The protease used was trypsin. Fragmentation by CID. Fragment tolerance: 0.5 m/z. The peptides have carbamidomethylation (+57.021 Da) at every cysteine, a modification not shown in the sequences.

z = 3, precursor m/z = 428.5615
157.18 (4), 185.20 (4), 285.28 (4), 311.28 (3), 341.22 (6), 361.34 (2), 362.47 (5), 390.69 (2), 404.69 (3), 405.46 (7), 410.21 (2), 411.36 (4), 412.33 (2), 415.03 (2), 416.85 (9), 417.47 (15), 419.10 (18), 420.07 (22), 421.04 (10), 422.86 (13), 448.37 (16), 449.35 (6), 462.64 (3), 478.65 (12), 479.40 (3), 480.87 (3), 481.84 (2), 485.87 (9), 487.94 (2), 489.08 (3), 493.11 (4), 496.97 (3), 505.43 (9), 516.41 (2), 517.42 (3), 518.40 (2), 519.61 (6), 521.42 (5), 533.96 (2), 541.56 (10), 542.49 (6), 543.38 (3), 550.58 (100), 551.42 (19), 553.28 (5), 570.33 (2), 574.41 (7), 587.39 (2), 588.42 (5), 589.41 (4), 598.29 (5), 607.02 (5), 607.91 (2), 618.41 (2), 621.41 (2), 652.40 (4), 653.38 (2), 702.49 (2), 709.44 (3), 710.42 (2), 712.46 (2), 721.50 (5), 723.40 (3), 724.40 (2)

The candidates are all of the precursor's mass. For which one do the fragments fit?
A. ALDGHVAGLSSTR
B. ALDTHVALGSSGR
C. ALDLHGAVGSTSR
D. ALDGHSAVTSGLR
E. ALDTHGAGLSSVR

Answer: E

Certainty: 0.99
Peak assignments: 448.37 [y4], 618.41 [y6], 550.58 [y11++], 185.20 [b2], 723.40 [b8], 419.10 [b9++], 541.56 [y11-H2O++], 422.86 [p-H2O+++], 449.35 [y4 13C]